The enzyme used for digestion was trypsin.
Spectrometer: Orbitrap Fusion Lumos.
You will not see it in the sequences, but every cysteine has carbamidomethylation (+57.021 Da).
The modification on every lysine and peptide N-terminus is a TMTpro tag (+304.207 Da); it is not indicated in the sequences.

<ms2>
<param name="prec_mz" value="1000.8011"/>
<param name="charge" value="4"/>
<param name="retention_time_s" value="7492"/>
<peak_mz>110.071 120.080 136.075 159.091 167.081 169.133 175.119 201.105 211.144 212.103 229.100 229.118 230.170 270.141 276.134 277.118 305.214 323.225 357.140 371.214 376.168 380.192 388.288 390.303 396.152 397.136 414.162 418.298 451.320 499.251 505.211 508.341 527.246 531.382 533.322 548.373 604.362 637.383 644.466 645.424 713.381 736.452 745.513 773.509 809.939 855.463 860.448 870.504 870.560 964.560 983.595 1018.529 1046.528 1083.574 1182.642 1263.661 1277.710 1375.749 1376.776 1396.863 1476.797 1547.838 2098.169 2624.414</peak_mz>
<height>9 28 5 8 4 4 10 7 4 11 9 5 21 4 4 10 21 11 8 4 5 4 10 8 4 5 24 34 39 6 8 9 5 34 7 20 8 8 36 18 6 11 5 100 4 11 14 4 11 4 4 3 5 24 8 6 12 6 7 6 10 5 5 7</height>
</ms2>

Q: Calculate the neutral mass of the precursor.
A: Take the m/z, subtract 1.00728, multiply what remains by 4, and you get 3999.175 Da.

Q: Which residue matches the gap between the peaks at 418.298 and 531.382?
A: Taking the difference yields 113.084, in agreement with leucine or isoleucine (L/I), residue mass 113.084.

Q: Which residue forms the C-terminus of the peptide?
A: Lysine, written K.

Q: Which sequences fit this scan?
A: LLLEPMFEVPNSDIVCVEVDKEVVEGK (prob. 0.99)

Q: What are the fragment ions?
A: 451.32 -> y1, 508.34 -> y2, 637.38 -> y3, 736.45 -> y4, 964.56 -> y6, 1396.86 -> y7, 870.50 -> y10²⁺, 2098.17 -> y13, 2624.41 -> y18, 418.30 -> b1, 531.38 -> b2, 644.47 -> b3, 773.51 -> b4, 870.56 -> b5, 1277.71 -> b8, 1376.78 -> b9, 983.60 -> b6-H2O, 390.30 -> a1, 745.51 -> a4, 201.11 -> internal-PM-CO, 212.10 -> internal-PN, 229.10 -> internal-PM, 229.12 -> internal-EV, 277.12 -> internal-FE, 376.17 -> internal-PMF, 414.16 -> internal-PNSD, 505.21 -> internal-EPMF, 527.25 -> internal-PNSDI, 120.08 -> immonium F, 305.21 -> intact tag

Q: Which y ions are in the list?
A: y1, y2, y3, y4, y6, y7, y10, y13 and y18.

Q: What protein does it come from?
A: ATP-dependent clpX-like chaperone, mitochondrial (Clpx, Q9JHS4), residues 572 to 598.

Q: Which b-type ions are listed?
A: b1, b2, b3, b4, b5, b8 and b9.